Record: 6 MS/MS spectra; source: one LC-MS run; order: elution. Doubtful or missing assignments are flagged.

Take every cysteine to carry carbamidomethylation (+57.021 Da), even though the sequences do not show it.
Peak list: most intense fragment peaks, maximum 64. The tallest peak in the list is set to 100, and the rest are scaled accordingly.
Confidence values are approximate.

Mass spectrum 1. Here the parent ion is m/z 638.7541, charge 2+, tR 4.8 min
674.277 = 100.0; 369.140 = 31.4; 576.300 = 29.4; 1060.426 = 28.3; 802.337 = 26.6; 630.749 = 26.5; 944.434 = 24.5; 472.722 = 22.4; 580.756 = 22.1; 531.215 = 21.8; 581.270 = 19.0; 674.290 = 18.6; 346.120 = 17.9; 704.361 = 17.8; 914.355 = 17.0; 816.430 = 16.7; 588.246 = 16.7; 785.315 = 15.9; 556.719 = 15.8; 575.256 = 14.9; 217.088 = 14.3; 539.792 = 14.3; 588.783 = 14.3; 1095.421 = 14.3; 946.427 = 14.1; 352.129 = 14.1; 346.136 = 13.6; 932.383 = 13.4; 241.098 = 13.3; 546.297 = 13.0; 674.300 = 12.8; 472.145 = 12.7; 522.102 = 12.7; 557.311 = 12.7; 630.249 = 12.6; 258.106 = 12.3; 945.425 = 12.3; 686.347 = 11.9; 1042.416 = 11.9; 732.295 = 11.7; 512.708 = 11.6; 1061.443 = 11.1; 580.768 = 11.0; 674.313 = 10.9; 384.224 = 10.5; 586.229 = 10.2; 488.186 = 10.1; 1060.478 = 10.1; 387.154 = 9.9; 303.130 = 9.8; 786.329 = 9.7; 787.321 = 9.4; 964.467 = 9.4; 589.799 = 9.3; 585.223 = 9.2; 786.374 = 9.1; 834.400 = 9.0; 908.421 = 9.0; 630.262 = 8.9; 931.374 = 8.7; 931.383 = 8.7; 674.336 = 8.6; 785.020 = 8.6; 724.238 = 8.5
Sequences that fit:
1) SEEEQSSS(+79.97)SVK (0.35)
2) SEEEQSSSS(+79.97)VK (0.35)
3) SEEEQSS(+79.97)SSVK (0.15)
4) SEEEQS(+79.97)SSSVK (0.05)
Protein match: Heterogeneous nuclear ribonucleoproteins C1/C2 (HNRNPC, P07910)
Labelled peaks, taking the likeliest candidate:
674.277 = 100.0 <y6>; 369.140 = 31.4 <internal EEQ-H2O>; 576.300 = 29.4 <y6-H3PO4>; 1060.426 = 28.3 <y9>; 802.337 = 26.6 <y7>; 630.749 = 26.5 <unknown>; 944.434 = 24.5 <unknown>; 472.722 = 22.4 <unknown>; 580.756 = 22.1 <unknown>; 531.215 = 21.8 <unknown>; 581.270 = 19.0 <unknown>; 674.290 = 18.6 <unknown>; 346.120 = 17.9 <b3>; 704.361 = 17.8 <y7-H3PO4>; 914.355 = 17.0 <y8-NH3>; 816.430 = 16.7 <unknown>; 588.246 = 16.7 <unknown>; 785.315 = 15.9 <y7-NH3>; 556.719 = 15.8 <unknown>; 575.256 = 14.9 <unknown>; 217.088 = 14.3 <unknown>; 539.792 = 14.3 <unknown>; 588.783 = 14.3 <unknown>; 1095.421 = 14.3 <unknown>; 946.427 = 14.1 <unknown>; 352.129 = 14.1 <unknown>; 346.136 = 13.6 <unknown>; 932.383 = 13.4 <unknown>; 241.098 = 13.3 <unknown>; 546.297 = 13.0 <unknown>; 674.300 = 12.8 <unknown>; 472.145 = 12.7 <unknown>; 522.102 = 12.7 <unknown>; 557.311 = 12.7 <unknown>; 630.249 = 12.6 <parent-NH3++>; 258.106 = 12.3 <unknown>; 945.425 = 12.3 <unknown>; 686.347 = 11.9 <unknown>; 1042.416 = 11.9 <y9-H2O>; 732.295 = 11.7 <unknown>; 512.708 = 11.6 <unknown>; 1061.443 = 11.1 <unknown>; 580.768 = 11.0 <unknown>; 674.313 = 10.9 <unknown>; 384.224 = 10.5 <unknown>; 586.229 = 10.2 <y10-H2O++>; 488.186 = 10.1 <unknown>; 1060.478 = 10.1 <unknown>; 387.154 = 9.9 <internal EEQ>; 303.130 = 9.8 <internal QSS>; 786.329 = 9.7 <unknown>; 787.321 = 9.4 <unknown>; 964.467 = 9.4 <unknown>; 589.799 = 9.3 <unknown>; 585.223 = 9.2 <b5-H2O>; 786.374 = 9.1 <unknown>; 834.400 = 9.0 <unknown>; 908.421 = 9.0 <unknown>; 630.262 = 8.9 <unknown>; 931.374 = 8.7 <y8>; 931.383 = 8.7 <unknown>; 674.336 = 8.6 <unknown>; 785.020 = 8.6 <unknown>; 724.238 = 8.5 <unknown>

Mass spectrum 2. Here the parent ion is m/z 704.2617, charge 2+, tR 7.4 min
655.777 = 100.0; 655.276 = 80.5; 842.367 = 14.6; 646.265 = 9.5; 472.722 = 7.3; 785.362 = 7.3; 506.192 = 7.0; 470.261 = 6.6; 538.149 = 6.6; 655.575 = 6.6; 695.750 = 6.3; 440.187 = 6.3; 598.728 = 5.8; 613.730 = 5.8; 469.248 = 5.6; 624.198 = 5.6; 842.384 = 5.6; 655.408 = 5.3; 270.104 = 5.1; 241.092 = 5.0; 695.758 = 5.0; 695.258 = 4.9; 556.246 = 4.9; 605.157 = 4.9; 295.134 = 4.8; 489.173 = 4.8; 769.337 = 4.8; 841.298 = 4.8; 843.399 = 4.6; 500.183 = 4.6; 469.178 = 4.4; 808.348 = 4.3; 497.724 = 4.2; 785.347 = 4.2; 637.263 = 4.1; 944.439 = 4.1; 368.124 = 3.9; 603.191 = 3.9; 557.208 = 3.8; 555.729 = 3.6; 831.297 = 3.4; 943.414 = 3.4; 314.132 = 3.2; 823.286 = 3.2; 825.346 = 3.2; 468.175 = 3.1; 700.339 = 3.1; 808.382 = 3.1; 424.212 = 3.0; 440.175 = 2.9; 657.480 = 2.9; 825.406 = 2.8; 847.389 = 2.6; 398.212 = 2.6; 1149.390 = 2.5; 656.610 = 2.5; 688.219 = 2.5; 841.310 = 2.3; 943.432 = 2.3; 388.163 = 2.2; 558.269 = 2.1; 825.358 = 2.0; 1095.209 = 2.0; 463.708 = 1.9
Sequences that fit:
1) (-17.03)-QAS(+79.97)DTGSNDAHNK (0.85)
Chemical formula: C51H79N18O27P
Monoisotopic mass: 1406.5100 Da
Intensity explained: 13%
Protein match: Calpastatin (CAST, P20810)
Labelled peaks:
655.777 = 100.0 <unknown>; 655.276 = 80.5 <unknown>; 842.367 = 14.6 <y8>; 646.265 = 9.5 <unknown>; 472.722 = 7.3 <unknown>; 785.362 = 7.3 <unknown>; 506.192 = 7.0 <unknown>; 470.261 = 6.6 <unknown>; 538.149 = 6.6 <unknown>; 655.575 = 6.6 <unknown>; 695.750 = 6.3 <parent-NH3++>; 440.187 = 6.3 <unknown>; 598.728 = 5.8 <unknown>; 613.730 = 5.8 <unknown>; 469.248 = 5.6 <y4>; 624.198 = 5.6 <unknown>; 842.384 = 5.6 <unknown>; 655.408 = 5.3 <unknown>; 270.104 = 5.1 <unknown>; 241.092 = 5.0 <unknown>; 695.758 = 5.0 <parent-H2O++ isotope>; 695.258 = 4.9 <parent-H2O++>; 556.246 = 4.9 <unknown>; 605.157 = 4.9 <b6-H2O>; 295.134 = 4.8 <unknown>; 489.173 = 4.8 <unknown>; 769.337 = 4.8 <unknown>; 841.298 = 4.8 <b9-H3PO4>; 843.399 = 4.6 <unknown>; 500.183 = 4.6 <unknown>; 469.178 = 4.4 <unknown>; 808.348 = 4.3 <unknown>; 497.724 = 4.2 <unknown>; 785.347 = 4.2 <y7>; 637.263 = 4.1 <unknown>; 944.439 = 4.1 <unknown>; 368.124 = 3.9 <unknown>; 603.191 = 3.9 <unknown>; 557.208 = 3.8 <unknown>; 555.729 = 3.6 <unknown>; 831.297 = 3.4 <unknown>; 943.414 = 3.4 <y9>; 314.132 = 3.2 <unknown>; 823.286 = 3.2 <unknown>; 825.346 = 3.2 <y8-NH3>; 468.175 = 3.1 <unknown>; 700.339 = 3.1 <unknown>; 808.382 = 3.1 <unknown>; 424.212 = 3.0 <unknown>; 440.175 = 2.9 <unknown>; 657.480 = 2.9 <unknown>; 825.406 = 2.8 <unknown>; 847.389 = 2.6 <unknown>; 398.212 = 2.6 <y3>; 1149.390 = 2.5 <unknown>; 656.610 = 2.5 <unknown>; 688.219 = 2.5 <unknown>; 841.310 = 2.3 <unknown>; 943.432 = 2.3 <unknown>; 388.163 = 2.2 <unknown>; 558.269 = 2.1 <unknown>; 825.358 = 2.0 <unknown>; 1095.209 = 2.0 <unknown>; 463.708 = 1.9 <unknown>

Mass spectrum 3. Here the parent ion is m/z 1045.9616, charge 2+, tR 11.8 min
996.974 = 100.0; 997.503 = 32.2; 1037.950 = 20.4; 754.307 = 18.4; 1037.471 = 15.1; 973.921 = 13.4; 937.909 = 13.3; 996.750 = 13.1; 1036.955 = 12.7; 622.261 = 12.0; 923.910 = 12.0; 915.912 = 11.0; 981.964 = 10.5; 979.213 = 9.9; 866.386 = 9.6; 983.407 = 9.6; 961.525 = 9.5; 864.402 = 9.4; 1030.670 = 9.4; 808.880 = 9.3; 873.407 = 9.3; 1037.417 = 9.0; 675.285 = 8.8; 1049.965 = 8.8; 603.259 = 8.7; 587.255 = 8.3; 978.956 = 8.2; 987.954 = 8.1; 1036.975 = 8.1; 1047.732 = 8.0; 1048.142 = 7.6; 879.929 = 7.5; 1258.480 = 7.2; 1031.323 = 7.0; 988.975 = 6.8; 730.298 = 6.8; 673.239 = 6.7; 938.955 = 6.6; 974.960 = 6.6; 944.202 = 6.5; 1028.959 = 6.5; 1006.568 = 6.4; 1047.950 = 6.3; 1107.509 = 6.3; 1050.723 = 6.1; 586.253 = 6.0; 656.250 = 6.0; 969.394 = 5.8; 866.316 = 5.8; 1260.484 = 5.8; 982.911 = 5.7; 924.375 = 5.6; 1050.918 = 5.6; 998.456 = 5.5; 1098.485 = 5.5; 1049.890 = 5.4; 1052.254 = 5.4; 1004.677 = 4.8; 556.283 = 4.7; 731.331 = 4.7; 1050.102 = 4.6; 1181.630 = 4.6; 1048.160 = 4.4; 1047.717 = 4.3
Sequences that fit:
1) SEEEQSSSS(+79.97)VKKDETNVK (0.35)
2) SEEEQSSS(+79.97)SVKKDETNVK (0.20)
3) SEEEQSS(+79.97)SSVKKDETNVK (0.20)
4) SEEEQS(+79.97)SSSVKKDETNVK (0.10)
Protein match: Heterogeneous nuclear ribonucleoproteins C1/C2 (HNRNPC, P07910)
Labelled peaks, taking the likeliest candidate:
996.974 = 100.0 <parent-H3PO4++>; 997.503 = 32.2 <unknown>; 1037.950 = 20.4 <unknown>; 754.307 = 18.4 <unknown>; 1037.471 = 15.1 <unknown>; 973.921 = 13.4 <unknown>; 937.909 = 13.3 <y16++>; 996.750 = 13.1 <unknown>; 1036.955 = 12.7 <parent-H2O++>; 622.261 = 12.0 <unknown>; 923.910 = 12.0 <b17-H3PO4++>; 915.912 = 11.0 <unknown>; 981.964 = 10.5 <unknown>; 979.213 = 9.9 <unknown>; 866.386 = 9.6 <unknown>; 983.407 = 9.6 <unknown>; 961.525 = 9.5 <y8>; 864.402 = 9.4 <y15-H2O++>; 1030.670 = 9.4 <unknown>; 808.880 = 9.3 <y14++>; 873.407 = 9.3 <y15++>; 1037.417 = 9.0 <unknown>; 675.285 = 8.8 <unknown>; 1049.965 = 8.8 <unknown>; 603.259 = 8.7 <unknown>; 587.255 = 8.3 <unknown>; 978.956 = 8.2 <unknown>; 987.954 = 8.1 <unknown>; 1036.975 = 8.1 <unknown>; 1047.732 = 8.0 <unknown>; 1048.142 = 7.6 <unknown>; 879.929 = 7.5 <unknown>; 1258.480 = 7.2 <b11>; 1031.323 = 7.0 <b9>; 988.975 = 6.8 <unknown>; 730.298 = 6.8 <unknown>; 673.239 = 6.7 <b6-NH3>; 938.955 = 6.6 <unknown>; 974.960 = 6.6 <unknown>; 944.202 = 6.5 <unknown>; 1028.959 = 6.5 <unknown>; 1006.568 = 6.4 <unknown>; 1047.950 = 6.3 <unknown>; 1107.509 = 6.3 <unknown>; 1050.723 = 6.1 <unknown>; 586.253 = 6.0 <unknown>; 656.250 = 6.0 <unknown>; 969.394 = 5.8 <unknown>; 866.316 = 5.8 <unknown>; 1260.484 = 5.8 <unknown>; 982.911 = 5.7 <unknown>; 924.375 = 5.6 <unknown>; 1050.918 = 5.6 <unknown>; 998.456 = 5.5 <unknown>; 1098.485 = 5.5 <unknown>; 1049.890 = 5.4 <unknown>; 1052.254 = 5.4 <unknown>; 1004.677 = 4.8 <unknown>; 556.283 = 4.7 <unknown>; 731.331 = 4.7 <unknown>; 1050.102 = 4.6 <unknown>; 1181.630 = 4.6 <unknown>; 1048.160 = 4.4 <unknown>; 1047.717 = 4.3 <unknown>

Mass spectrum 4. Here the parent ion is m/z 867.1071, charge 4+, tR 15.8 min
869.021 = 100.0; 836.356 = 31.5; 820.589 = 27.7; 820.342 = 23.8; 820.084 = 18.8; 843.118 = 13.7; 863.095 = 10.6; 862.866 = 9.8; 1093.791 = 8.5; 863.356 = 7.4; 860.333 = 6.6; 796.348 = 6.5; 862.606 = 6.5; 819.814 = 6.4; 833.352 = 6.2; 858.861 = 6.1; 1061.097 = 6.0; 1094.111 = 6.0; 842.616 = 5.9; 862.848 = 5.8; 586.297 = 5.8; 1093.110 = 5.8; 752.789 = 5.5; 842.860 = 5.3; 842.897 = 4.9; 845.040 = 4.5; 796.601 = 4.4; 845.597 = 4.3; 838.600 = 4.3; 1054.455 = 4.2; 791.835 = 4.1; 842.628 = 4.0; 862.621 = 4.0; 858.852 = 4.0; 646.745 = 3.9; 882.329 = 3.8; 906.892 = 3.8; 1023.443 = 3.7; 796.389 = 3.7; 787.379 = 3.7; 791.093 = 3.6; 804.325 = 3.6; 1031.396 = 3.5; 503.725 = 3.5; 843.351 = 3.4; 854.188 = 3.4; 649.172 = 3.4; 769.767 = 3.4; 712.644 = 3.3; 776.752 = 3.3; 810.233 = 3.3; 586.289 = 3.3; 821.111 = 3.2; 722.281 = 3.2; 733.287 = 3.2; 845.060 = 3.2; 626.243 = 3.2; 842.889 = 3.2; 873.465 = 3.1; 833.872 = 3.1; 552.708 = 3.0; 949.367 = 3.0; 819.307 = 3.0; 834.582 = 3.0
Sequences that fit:
1) ST(+79.97)PEDHRNSSTETDQQPHS(+79.97)PDSSSSVHSIR (0.15)
2) S(+79.97)TPEDHRNSSTETDQQPHS(+79.97)PDSSSSVHSIR (0.10)
3) STPEDHRNS(+79.97)STETDQQPHS(+79.97)PDSSSSVHSIR (0.05)
Labelled peaks, taking the likeliest candidate:
869.021 = 100.0 <unknown>; 836.356 = 31.5 <unknown>; 820.589 = 27.7 <unknown>; 820.342 = 23.8 <unknown>; 820.084 = 18.8 <unknown>; 843.118 = 13.7 <parent-H3PO4++++ 2nd isotope>; 863.095 = 10.6 <parent-NH3++++ isotope>; 862.866 = 9.8 <unknown>; 1093.791 = 8.5 <unknown>; 863.356 = 7.4 <unknown>; 860.333 = 6.6 <unknown>; 796.348 = 6.5 <unknown>; 862.606 = 6.5 <parent-H2O++++>; 819.814 = 6.4 <unknown>; 833.352 = 6.2 <unknown>; 858.861 = 6.1 <unknown>; 1061.097 = 6.0 <unknown>; 1094.111 = 6.0 <unknown>; 842.616 = 5.9 <parent-H3PO4++++>; 862.848 = 5.8 <parent-NH3++++>; 586.297 = 5.8 <unknown>; 1093.110 = 5.8 <unknown>; 752.789 = 5.5 <b13-H2O++>; 842.860 = 5.3 <parent-H3PO4++++ isotope>; 842.897 = 4.9 <unknown>; 845.040 = 4.5 <unknown>; 796.601 = 4.4 <unknown>; 845.597 = 4.3 <unknown>; 838.600 = 4.3 <unknown>; 1054.455 = 4.2 <unknown>; 791.835 = 4.1 <unknown>; 842.628 = 4.0 <unknown>; 862.621 = 4.0 <unknown>; 858.852 = 4.0 <unknown>; 646.745 = 3.9 <b11++>; 882.329 = 3.8 <unknown>; 906.892 = 3.8 <unknown>; 1023.443 = 3.7 <unknown>; 796.389 = 3.7 <unknown>; 787.379 = 3.7 <unknown>; 791.093 = 3.6 <unknown>; 804.325 = 3.6 <unknown>; 1031.396 = 3.5 <unknown>; 503.725 = 3.5 <b9-H3PO4++>; 843.351 = 3.4 <unknown>; 854.188 = 3.4 <unknown>; 649.172 = 3.4 <unknown>; 769.767 = 3.4 <unknown>; 712.644 = 3.3 <unknown>; 776.752 = 3.3 <unknown>; 810.233 = 3.3 <unknown>; 586.289 = 3.3 <y11++>; 821.111 = 3.2 <unknown>; 722.281 = 3.2 <unknown>; 733.287 = 3.2 <unknown>; 845.060 = 3.2 <unknown>; 626.243 = 3.2 <unknown>; 842.889 = 3.2 <unknown>; 873.465 = 3.1 <unknown>; 833.872 = 3.1 <unknown>; 552.708 = 3.0 <b9++>; 949.367 = 3.0 <unknown>; 819.307 = 3.0 <b14++>; 834.582 = 3.0 <unknown>

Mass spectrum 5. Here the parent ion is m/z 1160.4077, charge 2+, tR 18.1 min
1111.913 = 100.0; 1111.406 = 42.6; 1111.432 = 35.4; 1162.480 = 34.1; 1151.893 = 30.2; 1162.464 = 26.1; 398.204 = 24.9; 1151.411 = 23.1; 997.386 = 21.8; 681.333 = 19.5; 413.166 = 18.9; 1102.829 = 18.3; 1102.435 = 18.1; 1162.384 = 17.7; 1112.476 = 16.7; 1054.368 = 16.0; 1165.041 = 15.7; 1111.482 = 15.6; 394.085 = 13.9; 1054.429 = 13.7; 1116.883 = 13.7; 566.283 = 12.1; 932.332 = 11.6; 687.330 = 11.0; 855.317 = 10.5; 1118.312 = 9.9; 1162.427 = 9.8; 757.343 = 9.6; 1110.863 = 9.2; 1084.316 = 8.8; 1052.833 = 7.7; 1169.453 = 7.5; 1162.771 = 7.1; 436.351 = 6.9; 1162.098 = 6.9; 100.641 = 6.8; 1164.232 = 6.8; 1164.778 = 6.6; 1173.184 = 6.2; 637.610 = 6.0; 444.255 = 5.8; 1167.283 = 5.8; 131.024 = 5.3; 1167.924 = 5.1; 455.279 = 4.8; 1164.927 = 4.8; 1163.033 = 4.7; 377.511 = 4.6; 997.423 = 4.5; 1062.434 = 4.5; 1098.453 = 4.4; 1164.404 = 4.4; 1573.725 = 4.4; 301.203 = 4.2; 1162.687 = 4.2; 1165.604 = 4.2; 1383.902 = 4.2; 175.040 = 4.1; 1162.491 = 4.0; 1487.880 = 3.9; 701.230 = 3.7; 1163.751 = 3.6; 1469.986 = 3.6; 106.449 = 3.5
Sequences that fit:
1) KSLDS(+79.97)DES(+79.97)EDEEDDYQQK (0.65)
2) KS(+79.97)LDSDES(+79.97)EDEEDDYQQK (0.25)
Protein match: 28 kDa heat- and acid-stable phosphoprotein (PDAP1, Q13442)
Labelled peaks, taking the likeliest candidate:
1111.913 = 100.0 <parent-H3PO4++ isotope>; 1111.406 = 42.6 <parent-H3PO4++>; 1111.432 = 35.4 <unknown>; 1162.480 = 34.1 <unknown>; 1151.893 = 30.2 <parent-NH3++>; 1162.464 = 26.1 <unknown>; 398.204 = 24.9 <unknown>; 1151.411 = 23.1 <parent-H2O++>; 997.386 = 21.8 <unknown>; 681.333 = 19.5 <y5>; 413.166 = 18.9 <unknown>; 1102.829 = 18.3 <unknown>; 1102.435 = 18.1 <unknown>; 1162.384 = 17.7 <unknown>; 1112.476 = 16.7 <unknown>; 1054.368 = 16.0 <unknown>; 1165.041 = 15.7 <unknown>; 1111.482 = 15.6 <unknown>; 394.085 = 13.9 <unknown>; 1054.429 = 13.7 <y8>; 1116.883 = 13.7 <unknown>; 566.283 = 12.1 <y4>; 932.332 = 11.6 <unknown>; 687.330 = 11.0 <unknown>; 855.317 = 10.5 <b7>; 1118.312 = 9.9 <unknown>; 1162.427 = 9.8 <unknown>; 757.343 = 9.6 <b7-H3PO4>; 1110.863 = 9.2 <unknown>; 1084.316 = 8.8 <unknown>; 1052.833 = 7.7 <y16++>; 1169.453 = 7.5 <y9>; 1162.771 = 7.1 <unknown>; 436.351 = 6.9 <unknown>; 1162.098 = 6.9 <unknown>; 100.641 = 6.8 <unknown>; 1164.232 = 6.8 <unknown>; 1164.778 = 6.6 <unknown>; 1173.184 = 6.2 <unknown>; 637.610 = 6.0 <unknown>; 444.255 = 5.8 <unknown>; 1167.283 = 5.8 <unknown>; 131.024 = 5.3 <unknown>; 1167.924 = 5.1 <unknown>; 455.279 = 4.8 <unknown>; 1164.927 = 4.8 <unknown>; 1163.033 = 4.7 <unknown>; 377.511 = 4.6 <unknown>; 997.423 = 4.5 <unknown>; 1062.434 = 4.5 <unknown>; 1098.453 = 4.4 <unknown>; 1164.404 = 4.4 <unknown>; 1573.725 = 4.4 <unknown>; 301.203 = 4.2 <unknown>; 1162.687 = 4.2 <unknown>; 1165.604 = 4.2 <unknown>; 1383.902 = 4.2 <unknown>; 175.040 = 4.1 <unknown>; 1162.491 = 4.0 <unknown>; 1487.880 = 3.9 <unknown>; 701.230 = 3.7 <unknown>; 1163.751 = 3.6 <unknown>; 1469.986 = 3.6 <unknown>; 106.449 = 3.5 <unknown>

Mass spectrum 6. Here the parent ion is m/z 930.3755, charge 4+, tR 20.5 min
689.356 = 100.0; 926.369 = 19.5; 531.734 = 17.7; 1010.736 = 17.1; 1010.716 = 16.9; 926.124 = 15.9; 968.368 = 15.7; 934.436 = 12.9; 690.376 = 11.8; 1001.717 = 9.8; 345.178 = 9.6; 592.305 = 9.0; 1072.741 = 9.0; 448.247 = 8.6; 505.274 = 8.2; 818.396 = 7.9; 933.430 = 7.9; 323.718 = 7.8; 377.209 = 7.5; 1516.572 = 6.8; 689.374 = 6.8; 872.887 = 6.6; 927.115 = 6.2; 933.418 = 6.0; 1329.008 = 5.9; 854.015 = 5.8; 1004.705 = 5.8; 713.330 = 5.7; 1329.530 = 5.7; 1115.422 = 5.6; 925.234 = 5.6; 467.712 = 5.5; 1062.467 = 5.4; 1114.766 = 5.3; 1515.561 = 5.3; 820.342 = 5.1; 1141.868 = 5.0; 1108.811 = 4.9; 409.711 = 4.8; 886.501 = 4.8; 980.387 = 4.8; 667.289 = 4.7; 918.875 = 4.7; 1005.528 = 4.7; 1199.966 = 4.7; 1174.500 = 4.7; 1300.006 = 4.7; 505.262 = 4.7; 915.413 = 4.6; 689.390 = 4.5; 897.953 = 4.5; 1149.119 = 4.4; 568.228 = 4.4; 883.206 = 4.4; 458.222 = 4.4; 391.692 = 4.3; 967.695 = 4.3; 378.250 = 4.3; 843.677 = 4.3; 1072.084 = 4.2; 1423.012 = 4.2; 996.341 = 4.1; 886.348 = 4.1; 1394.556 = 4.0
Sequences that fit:
1) SVS(+79.97)DPVEDKKEQESDEEEEEEEEDEPSGATTR (0.30)
2) SVSDPVEDKKEQES(+79.97)DEEEEEEEEDEPSGATTR (0.30)
3) S(+79.97)VSDPVEDKKEQESDEEEEEEEEDEPSGATTR (0.30)
Protein match: Biorientation of chromosomes in cell division protein 1-like 1 (BOD1L1, Q8NFC6)
Labelled peaks, taking the likeliest candidate:
689.356 = 100.0 <y7>; 926.369 = 19.5 <parent-NH3++++ isotope>; 531.734 = 17.7 <y10++>; 1010.736 = 17.1 <unknown>; 1010.716 = 16.9 <b25+++>; 926.124 = 15.9 <parent-NH3++++>; 968.368 = 15.7 <unknown>; 934.436 = 12.9 <unknown>; 690.376 = 11.8 <unknown>; 1001.717 = 9.8 <unknown>; 345.178 = 9.6 <y7++>; 592.305 = 9.0 <y6>; 1072.741 = 9.0 <unknown>; 448.247 = 8.6 <y4>; 505.274 = 8.2 <y5>; 818.396 = 7.9 <y8>; 933.430 = 7.9 <y9>; 323.718 = 7.8 <unknown>; 377.209 = 7.5 <y3>; 1516.572 = 6.8 <unknown>; 689.374 = 6.8 <unknown>; 872.887 = 6.6 <unknown>; 927.115 = 6.2 <unknown>; 933.418 = 6.0 <unknown>; 1329.008 = 5.9 <b22++>; 854.015 = 5.8 <unknown>; 1004.705 = 5.8 <unknown>; 713.330 = 5.7 <unknown>; 1329.530 = 5.7 <unknown>; 1115.422 = 5.6 <unknown>; 925.234 = 5.6 <unknown>; 467.712 = 5.5 <unknown>; 1062.467 = 5.4 <y10>; 1114.766 = 5.3 <b29+++>; 1515.561 = 5.3 <b25++>; 820.342 = 5.1 <unknown>; 1141.868 = 5.0 <unknown>; 1108.811 = 4.9 <unknown>; 409.711 = 4.8 <y8++>; 886.501 = 4.8 <unknown>; 980.387 = 4.8 <unknown>; 667.289 = 4.7 <unknown>; 918.875 = 4.7 <y16++>; 1005.528 = 4.7 <unknown>; 1199.966 = 4.7 <b20++>; 1174.500 = 4.7 <y11-NH3>; 1300.006 = 4.7 <unknown>; 505.262 = 4.7 <unknown>; 915.413 = 4.6 <y9-H2O>; 689.390 = 4.5 <unknown>; 897.953 = 4.5 <unknown>; 1149.119 = 4.4 <unknown>; 568.228 = 4.4 <unknown>; 883.206 = 4.4 <unknown>; 458.222 = 4.4 <unknown>; 391.692 = 4.3 <unknown>; 967.695 = 4.3 <b24+++>; 378.250 = 4.3 <unknown>; 843.677 = 4.3 <unknown>; 1072.084 = 4.2 <b27+++>; 1423.012 = 4.2 <unknown>; 996.341 = 4.1 <unknown>; 886.348 = 4.1 <b22+++>; 1394.556 = 4.0 <unknown>

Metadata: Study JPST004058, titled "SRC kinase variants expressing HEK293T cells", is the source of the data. The analysed material came from Homo sapiens. Sample conditions: strain: HEK293T; material: cell lysate; extract: TiO2 phosphopeptide enrichment; genotype: GFP only (control). Proteins were digested with trypsin.